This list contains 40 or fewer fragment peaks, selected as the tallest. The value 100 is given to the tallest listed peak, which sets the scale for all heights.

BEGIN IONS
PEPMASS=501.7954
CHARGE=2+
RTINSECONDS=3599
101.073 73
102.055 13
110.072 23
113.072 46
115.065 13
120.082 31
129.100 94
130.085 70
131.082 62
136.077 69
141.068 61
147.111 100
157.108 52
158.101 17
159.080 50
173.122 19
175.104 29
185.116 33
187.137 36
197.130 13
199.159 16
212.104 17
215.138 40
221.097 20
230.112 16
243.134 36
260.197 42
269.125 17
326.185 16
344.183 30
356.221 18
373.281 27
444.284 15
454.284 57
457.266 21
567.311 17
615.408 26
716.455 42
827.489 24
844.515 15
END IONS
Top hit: GTQTLELIK (prob. 0.99)
PTMs: none
Elemental formula: C44H79N11O15
Precursor error: +0.5 ppm
Bond coverage: 6 of 8
Neutral mass: 1001.576 Da
Stretches of unproven order: G1-T2, L5-E6
Peak identities: 102.055 = imm E | 130.085 = y1-NH3 | 131.082 = a2 | 141.068 = b2-H2O | 147.111 = y1 | 260.197 = y2 | 269.125 = b3-H2O | 344.183 = int TLE | 356.221 = int LEL | 373.281 = y3 | 457.266 = int TLEL | 615.408 = y5 | 716.455 = y6 | 827.489 = y7-NH3 | 844.515 = y7

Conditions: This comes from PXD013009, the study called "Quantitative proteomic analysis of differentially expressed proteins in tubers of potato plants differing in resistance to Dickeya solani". The material is from Solanum tuberosum. The study compares tuber proteomes of potato cultivars and diploid Solanum hybrid clones that are highly resistant or susceptible to the soft-rot bacterium Dickeya solani. Tubers were wounded and inoculated with bacteria, mock-inoculated with water, or left intact, and sampled 8 hours later for label-free proteomics. Sample conditions: material: tuber tissue. The sample was digested using trypsin. Acquisition instrument: Q Exactive.